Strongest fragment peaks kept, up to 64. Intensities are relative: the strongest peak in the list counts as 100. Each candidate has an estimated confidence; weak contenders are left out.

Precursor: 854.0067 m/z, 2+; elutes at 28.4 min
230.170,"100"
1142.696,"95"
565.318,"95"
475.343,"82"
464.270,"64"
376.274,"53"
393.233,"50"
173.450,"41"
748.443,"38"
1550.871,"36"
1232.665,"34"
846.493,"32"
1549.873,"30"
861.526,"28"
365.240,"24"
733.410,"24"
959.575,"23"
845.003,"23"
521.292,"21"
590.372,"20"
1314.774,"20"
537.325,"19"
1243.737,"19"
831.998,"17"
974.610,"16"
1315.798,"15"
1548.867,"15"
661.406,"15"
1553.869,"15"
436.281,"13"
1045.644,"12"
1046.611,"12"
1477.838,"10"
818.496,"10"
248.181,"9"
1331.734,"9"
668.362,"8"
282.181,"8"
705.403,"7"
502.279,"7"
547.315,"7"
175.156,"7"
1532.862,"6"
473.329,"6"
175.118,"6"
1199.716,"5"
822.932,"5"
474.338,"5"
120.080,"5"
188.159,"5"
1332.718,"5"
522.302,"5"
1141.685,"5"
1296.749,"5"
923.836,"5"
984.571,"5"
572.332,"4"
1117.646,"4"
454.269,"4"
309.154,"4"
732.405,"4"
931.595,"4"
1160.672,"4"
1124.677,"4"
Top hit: [+229.1629]-YATPALLSADVK[+229.1629] [confident, 99%]
Modifications: a TMT 6/10/11-plex tag on the N-terminus and a TMT 6/10/11-plex tag on K12
Molecular formula: C73[13C]8H133N15[15N]2O22
Calculated mass: 1706.0020 Da
Error: -1.9 ppm
Bond coverage: 11 of 11
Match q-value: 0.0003
Observed mass: 1705.999 Da
Labelled peaks:
230.170,"100" "intact tag"
1142.696,"95" "y9"
565.318,"95" "b3"
475.343,"82" "y2"
464.270,"64" "b2"
376.274,"53" "y1"
393.233,"50" "b1"
173.450,"41" "?"
748.443,"38" "y5"
1550.871,"36" "?"
1232.665,"34" "b10"
846.493,"32" "b6"
1549.873,"30" "?"
861.526,"28" "y6"
365.240,"24" "a1"
733.410,"24" "b5"
959.575,"23" "b7"
845.003,"23" "precursor-H2O 2+"
521.292,"21" "?"
590.372,"20" "y3"
1314.774,"20" "y11"
537.325,"19" "a3"
1243.737,"19" "y10"
831.998,"17" "?"
974.610,"16" "y7"
1315.798,"15" "?"
1548.867,"15" "?"
661.406,"15" "y4"
1553.869,"15" "?"
436.281,"13" "a2"
1045.644,"12" "y8"
1046.611,"12" "b8"
1477.838,"10" "?"
818.496,"10" "a6"
248.181,"9" "?"
1331.734,"9" "b11"
668.362,"8" "?"
282.181,"8" "PAL internal"
705.403,"7" "?"
502.279,"7" "?"
547.315,"7" "b3-H2O"
175.156,"7" "?"
1532.862,"6" "?"
473.329,"6" "?"
175.118,"6" "?"
1199.716,"5" "?"
822.932,"5" "?"
474.338,"5" "?"
120.080,"5" "?"
188.159,"5" "?"
1332.718,"5" "?"
522.302,"5" "?"
1141.685,"5" "?"
1296.749,"5" "?"
923.836,"5" "?"
984.571,"5" "?"
572.332,"4" "?"
1117.646,"4" "b9"
454.269,"4" "?"
309.154,"4" "?"
732.405,"4" "?"
931.595,"4" "?"
1160.672,"4" "?"
1124.677,"4" "y9-H2O"

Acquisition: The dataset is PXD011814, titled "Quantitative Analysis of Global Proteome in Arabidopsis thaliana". Material from Arabidopsis thaliana was analysed. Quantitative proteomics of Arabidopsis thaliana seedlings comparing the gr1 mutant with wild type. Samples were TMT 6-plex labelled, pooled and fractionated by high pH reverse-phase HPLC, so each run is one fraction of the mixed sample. The sample: material: seedling. The proteins underwent trypsin digestion. Instrument and fragmentation method: Q Exactive, HCD.